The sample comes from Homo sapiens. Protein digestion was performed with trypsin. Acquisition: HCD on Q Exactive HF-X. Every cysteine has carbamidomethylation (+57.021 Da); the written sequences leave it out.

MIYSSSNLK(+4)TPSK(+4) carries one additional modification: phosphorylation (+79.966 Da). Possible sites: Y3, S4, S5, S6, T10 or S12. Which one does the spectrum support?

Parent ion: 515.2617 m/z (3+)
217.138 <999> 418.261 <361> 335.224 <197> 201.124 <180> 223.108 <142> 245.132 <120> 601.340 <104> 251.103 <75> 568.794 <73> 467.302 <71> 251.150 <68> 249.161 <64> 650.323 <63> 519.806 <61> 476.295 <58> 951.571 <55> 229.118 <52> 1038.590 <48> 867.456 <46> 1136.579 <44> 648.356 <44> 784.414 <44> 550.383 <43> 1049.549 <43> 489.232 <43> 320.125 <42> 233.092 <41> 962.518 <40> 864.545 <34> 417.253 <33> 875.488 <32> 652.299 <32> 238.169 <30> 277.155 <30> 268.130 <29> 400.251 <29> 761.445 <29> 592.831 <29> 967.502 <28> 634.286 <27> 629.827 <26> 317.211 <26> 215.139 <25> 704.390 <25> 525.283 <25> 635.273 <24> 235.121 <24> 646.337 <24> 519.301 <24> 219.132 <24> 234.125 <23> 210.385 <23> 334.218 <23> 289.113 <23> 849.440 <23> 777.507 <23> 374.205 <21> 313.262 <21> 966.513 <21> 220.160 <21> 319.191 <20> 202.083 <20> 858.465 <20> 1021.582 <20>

With the modification at T10, the peptide reads MIYSSSNLK(+4)T(ph)PSK(+4). The assignment to T10 agrees with y2 at 238.169 and y3 at 335.224, while the assignment to S12 does not. Fits T10, not S6: y5 at 648.356, y6 at 761.445 and y7 at 875.488. With the modification on T10 there is a fit to y5 at 648.356, y7 at 875.488 and y8 at 962.518; with it on S5 there is not.

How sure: secure, 98%
Fragment assignments:
a2 217.138
y4-H3PO4 418.261
y3 335.224
internal YS-CO 223.108
b2 245.132
y11-H3PO4^2 601.340
internal YS 251.103
y10^2 568.794
internal IY-CO 249.161
y11^2 650.323
y10-H3PO4^2 519.806
y9-H3PO4^2 476.295
y9-H3PO4 951.571
y10-H3PO4 1038.590
y10 1136.579
y5 648.356
y5-H3PO4 550.383
y9 1049.549
internal YS-H2O 233.092
y8 962.518
y8-H3PO4 864.545
y7 875.488
y2 238.169
internal IY 277.155
y6 761.445
y3-H2O 317.211
y9^2 525.283
internal SSN 289.113
y7-H3PO4 777.507
y2-H2O 220.160
internal SN 202.083
y7-NH3 858.465